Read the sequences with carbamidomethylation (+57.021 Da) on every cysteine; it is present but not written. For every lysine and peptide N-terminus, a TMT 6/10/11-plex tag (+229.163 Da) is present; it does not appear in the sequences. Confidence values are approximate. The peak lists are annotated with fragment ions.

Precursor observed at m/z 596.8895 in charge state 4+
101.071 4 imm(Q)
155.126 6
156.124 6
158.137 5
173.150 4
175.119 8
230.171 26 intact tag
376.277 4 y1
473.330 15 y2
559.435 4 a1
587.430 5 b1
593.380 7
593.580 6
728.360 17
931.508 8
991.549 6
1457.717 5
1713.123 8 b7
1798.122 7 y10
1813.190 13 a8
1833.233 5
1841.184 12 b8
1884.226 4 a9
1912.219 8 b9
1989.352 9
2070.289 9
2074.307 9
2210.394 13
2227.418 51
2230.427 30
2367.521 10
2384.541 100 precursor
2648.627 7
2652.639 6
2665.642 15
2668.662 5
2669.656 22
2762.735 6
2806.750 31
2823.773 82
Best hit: KPKKEANQAPK 0.90
Modified residues: only the fixed ones
Chemical formula: C94[13C]20H195N22[15N]5O26
Precursor error: -0.0 ppm
Intensity explained: 35%
Cleavages seen: 5 of 10
Source protein: Leucine-rich repeat-containing protein 59 (LRRC59, Q96AG4)
Species: Homo sapiens

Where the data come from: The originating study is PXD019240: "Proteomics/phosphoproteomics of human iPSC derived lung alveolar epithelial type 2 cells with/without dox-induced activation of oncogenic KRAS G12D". The sample was prepared from Homo sapiens. Experimental condition: strain: iPSC line with NKX2-1 GFP and SFTPC tdTomato reporters; material: iPSC-derived alveolar epithelial type 2 cells; genotype: doxycycline-inducible KRAS G12D in AAVS1; extract: whole proteome; tmt mix: doxycycline vs vehicle. Proteins were proteolysed with trypsin. Analysis was carried out on Q Exactive HF-X. Note that fragments of known charge are reported as if singly charged.